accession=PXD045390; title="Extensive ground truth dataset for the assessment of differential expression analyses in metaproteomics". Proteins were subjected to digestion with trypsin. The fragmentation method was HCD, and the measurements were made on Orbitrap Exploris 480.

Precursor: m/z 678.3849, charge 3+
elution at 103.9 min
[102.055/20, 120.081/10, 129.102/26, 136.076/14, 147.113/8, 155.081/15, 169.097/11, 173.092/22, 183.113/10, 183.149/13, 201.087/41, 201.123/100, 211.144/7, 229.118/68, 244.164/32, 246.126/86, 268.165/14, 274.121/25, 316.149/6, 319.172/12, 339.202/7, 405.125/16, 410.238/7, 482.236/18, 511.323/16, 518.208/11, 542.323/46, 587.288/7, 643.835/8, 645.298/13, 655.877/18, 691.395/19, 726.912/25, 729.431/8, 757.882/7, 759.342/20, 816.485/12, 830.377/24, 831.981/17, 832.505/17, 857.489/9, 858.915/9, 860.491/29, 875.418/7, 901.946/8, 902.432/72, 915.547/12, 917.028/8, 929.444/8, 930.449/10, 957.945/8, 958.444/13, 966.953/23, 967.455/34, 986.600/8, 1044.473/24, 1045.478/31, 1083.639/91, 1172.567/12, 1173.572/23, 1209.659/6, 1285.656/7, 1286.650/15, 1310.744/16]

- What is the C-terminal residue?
  That is lysine (K).

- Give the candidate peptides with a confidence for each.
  {"AEIGPIAAPDKIQFAPGLPK": "99%"}

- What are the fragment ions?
  201.09 → b2+
244.16 → y2+
860.49 → y17++
129.10 → y1-H2O+
726.91 → y14++
173.09 → a2+
102.06 → imm E
691.40 → y13++
655.88 → y12++
831.98 → y16++
1310.74 → y12+
511.32 → y5+
268.17 → int. IGP
120.08 → imm F
857.49 → y8+
729.43 → y7+
917.03 → y18++
147.11 → y1+
339.20 → int. GPIA
Another precursor seems to contribute: VESSDDILKDVANYYSGR (3+), giving b2+ 229.12, b3+ 316.15, y3+ 319.17, y4+ 482.24, b5+ 518.21, y5+ 645.30, y6+ 759.34, y7+ 830.38, y8+ 929.44, y9+ 1044.47, y10+ 1172.57, y11+ 1285.66